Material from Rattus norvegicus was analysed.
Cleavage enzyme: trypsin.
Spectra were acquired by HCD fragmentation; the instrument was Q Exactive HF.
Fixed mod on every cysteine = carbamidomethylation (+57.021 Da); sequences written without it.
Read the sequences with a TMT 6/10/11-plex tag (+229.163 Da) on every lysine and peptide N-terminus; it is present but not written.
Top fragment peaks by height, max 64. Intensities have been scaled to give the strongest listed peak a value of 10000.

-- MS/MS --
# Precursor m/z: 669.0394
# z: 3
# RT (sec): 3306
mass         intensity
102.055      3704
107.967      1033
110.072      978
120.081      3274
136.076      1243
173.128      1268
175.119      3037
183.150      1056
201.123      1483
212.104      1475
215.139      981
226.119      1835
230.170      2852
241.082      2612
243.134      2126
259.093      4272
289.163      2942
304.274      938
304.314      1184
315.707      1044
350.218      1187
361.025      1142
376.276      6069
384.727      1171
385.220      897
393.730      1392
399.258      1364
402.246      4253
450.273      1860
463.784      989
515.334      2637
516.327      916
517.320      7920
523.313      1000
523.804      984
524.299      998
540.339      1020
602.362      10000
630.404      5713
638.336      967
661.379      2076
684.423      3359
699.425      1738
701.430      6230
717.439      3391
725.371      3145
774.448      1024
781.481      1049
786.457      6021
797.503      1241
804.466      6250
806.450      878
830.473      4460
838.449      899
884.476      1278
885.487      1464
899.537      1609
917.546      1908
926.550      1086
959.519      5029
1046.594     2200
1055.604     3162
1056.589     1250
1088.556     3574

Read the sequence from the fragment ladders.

The neutral mass calculated from the precursor m/z 669.0394 and charge 3+ is 2004.096 Da.

y series from the C-terminal end, starting value H2O + H+ (19.018):
y1 175.119: +156.101 = R
y2 289.163: +114.044 = N
y3 402.246: +113.083 = L/I
y4 515.334: +113.088 = L/I
y5 602.362: +87.028 = S
y6 701.430: +99.068 = V
y7 830.473: +129.043 = E
y8 959.519: +129.046 = E
y9 1088.556: +129.037 = E
From the last y ion to the whole peptide (MH+): 916.55 = an unassigned stretch

b ladder, read from the N-terminal end, beginning with a proton (1.007):
b? 517.320: +516.313 = maybe M + R, after taking off the terminal +229.16; order not shown
b? 630.404: +113.084 = L/I
b? 717.439: +87.035 = S
b? 804.466: +87.027 = S
b? 917.546: +113.080 = L/I
b? 1046.594: +129.048 = E

Combined: (516.313 Da)LSSLEEEVSLLNR. These steps give only the mass of each gap. Leu and Ile weigh the same, so both are written L.

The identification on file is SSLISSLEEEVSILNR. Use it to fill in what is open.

(+229.16)-SSL weighs 516.311, for the gap of 516.313.
Peptide mass: 2004.094 Da (calculated).

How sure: 99%
Peaks accounted for: 102.055 is imm. E | 173.128 is int SL-28 | 175.119 is y1 | 201.123 is int SL | 215.139 is int LE-28 | 230.170 is whole tag | 241.082 is int EE-18 | 243.134 is int LE | 259.093 is int EE | 289.163 is y2 | 385.220 is y3-17 | 402.246 is y3 | 515.334 is y4 | 517.320 is b3 | 602.362 is y5 | 630.404 is b4 | 699.425 is b5-18 | 701.430 is y6 | 717.439 is b5 | 786.457 is b6-18 | 804.466 is b6 | 830.473 is y7 | 899.537 is b7-18 | 917.546 is b7 | 959.519 is y8 | 1046.594 is b8 | 1088.556 is y9